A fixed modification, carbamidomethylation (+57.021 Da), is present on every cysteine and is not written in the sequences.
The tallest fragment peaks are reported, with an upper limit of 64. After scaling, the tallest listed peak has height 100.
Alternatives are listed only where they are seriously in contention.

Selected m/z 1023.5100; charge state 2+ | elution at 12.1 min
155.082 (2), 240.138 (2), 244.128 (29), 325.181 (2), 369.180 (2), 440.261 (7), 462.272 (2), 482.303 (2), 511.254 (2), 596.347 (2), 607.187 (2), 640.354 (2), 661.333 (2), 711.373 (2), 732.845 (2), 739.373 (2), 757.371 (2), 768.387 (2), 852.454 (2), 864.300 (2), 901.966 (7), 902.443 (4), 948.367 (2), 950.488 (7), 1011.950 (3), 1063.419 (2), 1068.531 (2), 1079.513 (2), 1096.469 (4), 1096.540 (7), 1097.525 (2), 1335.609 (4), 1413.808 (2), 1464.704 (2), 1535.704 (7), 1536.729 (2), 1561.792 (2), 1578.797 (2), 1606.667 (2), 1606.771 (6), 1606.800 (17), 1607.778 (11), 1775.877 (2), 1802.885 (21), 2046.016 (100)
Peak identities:
- 244.128: y3+
- 711.373: y8+
- 732.845: b14++
- 901.966: b18++
- 902.443: y19++
- 950.488: y11+
- 1068.531: a10+
- 1079.513: b10-NH3+
- 1096.540: b10+
- 1464.704: b14+
- 1535.704: b15+
- 1606.771: b16+
- 1802.885: b18+
- 2046.016: p+
Top candidate: IERPVGDEAEPAAEAAPVPGA, 90%
PTMs: none | Calculated mass: 2045.0065 Da | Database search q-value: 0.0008 | Observed mass: 2045.005 Da | Residues whose order the peaks leave open: I1-E2, R3-E10, P11-A13, P17-V18, P19-A21

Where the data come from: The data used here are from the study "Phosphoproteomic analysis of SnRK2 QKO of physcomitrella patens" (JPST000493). Conditions of this sample: organism: Physcomitrella patens. Proteolysis: trypsin. Acquisition was done on TripleTOF 5600.